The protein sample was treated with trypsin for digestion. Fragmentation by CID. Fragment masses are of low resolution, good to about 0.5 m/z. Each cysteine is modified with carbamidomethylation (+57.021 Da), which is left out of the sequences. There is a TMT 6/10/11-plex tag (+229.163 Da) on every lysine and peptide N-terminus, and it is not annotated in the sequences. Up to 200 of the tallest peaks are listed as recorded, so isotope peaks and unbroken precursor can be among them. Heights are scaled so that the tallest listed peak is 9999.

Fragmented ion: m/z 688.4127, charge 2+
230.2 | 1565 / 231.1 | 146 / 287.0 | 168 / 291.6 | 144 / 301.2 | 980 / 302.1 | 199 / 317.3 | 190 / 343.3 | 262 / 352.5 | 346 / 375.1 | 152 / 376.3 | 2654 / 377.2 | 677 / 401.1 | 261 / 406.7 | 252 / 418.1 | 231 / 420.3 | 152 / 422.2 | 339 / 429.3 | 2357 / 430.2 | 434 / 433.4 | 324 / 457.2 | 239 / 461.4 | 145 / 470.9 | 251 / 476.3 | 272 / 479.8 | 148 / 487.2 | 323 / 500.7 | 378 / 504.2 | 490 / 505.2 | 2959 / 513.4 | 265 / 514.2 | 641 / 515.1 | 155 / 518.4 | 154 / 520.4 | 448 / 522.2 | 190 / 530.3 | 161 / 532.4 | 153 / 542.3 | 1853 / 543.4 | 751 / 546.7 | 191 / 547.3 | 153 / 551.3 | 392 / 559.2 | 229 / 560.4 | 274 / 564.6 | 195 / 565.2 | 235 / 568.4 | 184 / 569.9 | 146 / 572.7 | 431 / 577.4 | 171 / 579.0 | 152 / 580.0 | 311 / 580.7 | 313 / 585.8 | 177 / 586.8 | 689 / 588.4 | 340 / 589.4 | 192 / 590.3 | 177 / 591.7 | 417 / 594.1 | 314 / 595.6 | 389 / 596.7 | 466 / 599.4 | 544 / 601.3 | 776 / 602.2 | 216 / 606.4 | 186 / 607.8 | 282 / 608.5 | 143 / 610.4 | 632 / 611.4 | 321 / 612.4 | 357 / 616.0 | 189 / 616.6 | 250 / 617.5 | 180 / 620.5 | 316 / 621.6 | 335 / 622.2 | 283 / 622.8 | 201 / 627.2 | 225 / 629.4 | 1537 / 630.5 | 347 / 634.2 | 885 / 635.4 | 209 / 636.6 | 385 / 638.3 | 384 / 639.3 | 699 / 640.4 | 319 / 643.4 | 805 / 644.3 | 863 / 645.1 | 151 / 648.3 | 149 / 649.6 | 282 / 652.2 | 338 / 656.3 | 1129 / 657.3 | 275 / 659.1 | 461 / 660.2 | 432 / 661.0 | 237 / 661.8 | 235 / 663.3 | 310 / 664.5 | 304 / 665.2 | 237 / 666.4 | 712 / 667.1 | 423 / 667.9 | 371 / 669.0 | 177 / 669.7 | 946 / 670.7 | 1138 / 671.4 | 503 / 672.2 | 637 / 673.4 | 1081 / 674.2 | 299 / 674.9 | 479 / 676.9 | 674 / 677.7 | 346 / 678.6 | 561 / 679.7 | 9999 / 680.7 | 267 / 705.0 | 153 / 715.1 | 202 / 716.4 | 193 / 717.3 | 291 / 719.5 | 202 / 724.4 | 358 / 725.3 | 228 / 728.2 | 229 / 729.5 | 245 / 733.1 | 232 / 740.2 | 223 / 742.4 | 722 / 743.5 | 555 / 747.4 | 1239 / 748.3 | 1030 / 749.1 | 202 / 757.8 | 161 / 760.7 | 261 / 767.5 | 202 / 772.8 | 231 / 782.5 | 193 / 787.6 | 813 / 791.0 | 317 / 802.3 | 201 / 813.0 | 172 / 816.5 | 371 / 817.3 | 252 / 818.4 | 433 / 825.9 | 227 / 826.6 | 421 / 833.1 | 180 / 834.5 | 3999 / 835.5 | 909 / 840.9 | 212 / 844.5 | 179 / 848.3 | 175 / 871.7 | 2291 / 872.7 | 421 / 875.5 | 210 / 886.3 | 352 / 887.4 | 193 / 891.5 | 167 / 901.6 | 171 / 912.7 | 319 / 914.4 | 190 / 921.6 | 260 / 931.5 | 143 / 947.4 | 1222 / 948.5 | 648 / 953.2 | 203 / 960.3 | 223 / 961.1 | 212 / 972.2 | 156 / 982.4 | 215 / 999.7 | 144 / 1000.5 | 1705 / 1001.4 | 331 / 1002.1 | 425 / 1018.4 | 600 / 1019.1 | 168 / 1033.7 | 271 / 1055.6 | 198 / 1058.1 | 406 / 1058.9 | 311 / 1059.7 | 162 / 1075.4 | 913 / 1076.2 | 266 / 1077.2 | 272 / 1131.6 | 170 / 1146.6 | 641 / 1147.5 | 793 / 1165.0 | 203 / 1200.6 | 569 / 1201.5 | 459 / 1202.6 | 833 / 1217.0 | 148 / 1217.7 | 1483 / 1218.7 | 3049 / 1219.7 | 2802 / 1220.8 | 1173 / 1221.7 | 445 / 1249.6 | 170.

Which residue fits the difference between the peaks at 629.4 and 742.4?
The two peaks differ by 113.0; this matches leucine or isoleucine (L/I), residue mass 113.1.

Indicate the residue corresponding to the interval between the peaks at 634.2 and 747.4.
The residue matching the gap of 113.2 is leucine or isoleucine (L/I), residue mass 113.1.

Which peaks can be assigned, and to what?
b1 at 301.2; y1 at 376.3; y1+i at 377.2; b2 at 429.3; b2+i at 430.2; y2-H2O at 487.2; y2 at 505.2; b3 at 542.3; b3+i at 543.4; b4 at 629.4; b4+i at 630.5; y3 at 634.2; y3+i at 635.4; parent-H2O^2 at 679.7; b5 at 742.4; y4 at 747.4; y5-H2O at 816.5; y5-H2O+i at 817.3; y5 at 834.5; y5+i at 835.5; y6 at 947.4; y6+i at 948.5; b7 at 1000.5; b7+i at 1001.4

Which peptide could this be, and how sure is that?
1) AQLSLEEK: 0.99

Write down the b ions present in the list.
b1, b2, b3, b4, b5 and b7.

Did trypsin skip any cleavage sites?
Zero.

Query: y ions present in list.
y1, y2, y3, y4, y5 and y6.

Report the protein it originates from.
Coiled-coil domain-containing protein 18 (CCDC18, Q5T9S5), residues 974 to 981.